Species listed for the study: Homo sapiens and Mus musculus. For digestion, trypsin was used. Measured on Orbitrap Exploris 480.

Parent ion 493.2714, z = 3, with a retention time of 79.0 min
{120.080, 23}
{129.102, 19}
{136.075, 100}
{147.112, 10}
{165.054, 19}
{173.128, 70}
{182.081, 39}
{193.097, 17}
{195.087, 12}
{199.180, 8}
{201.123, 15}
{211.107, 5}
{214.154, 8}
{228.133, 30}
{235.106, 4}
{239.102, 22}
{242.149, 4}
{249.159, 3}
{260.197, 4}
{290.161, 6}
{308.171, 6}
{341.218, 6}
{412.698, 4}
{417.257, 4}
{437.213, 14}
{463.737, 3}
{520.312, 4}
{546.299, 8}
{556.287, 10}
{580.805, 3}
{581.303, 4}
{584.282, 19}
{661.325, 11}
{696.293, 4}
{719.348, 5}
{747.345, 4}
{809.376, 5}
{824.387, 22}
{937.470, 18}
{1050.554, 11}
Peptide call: SIVQIIYDENRK, 0.50; alternatively SLVQIIYDENRK, 0.50
Peak assignments under the best match: {"y1": 147.112, "y3": 417.257, "y4": 546.299, "y5": 661.325, "y6": 824.387, "y6++": 412.698, "y7": 937.470, "y8": 1050.554, "b2": 201.123, "y1-H2O": 129.102, "y9-H2O++": 580.805, "a2": 173.128, "QI-CO internal": 214.154, "VQ internal": 228.133, "QI internal": 242.149, "IVQ internal": 341.218, "Imm-Y": 136.075, "y9-H2O++ iso1": 581.303}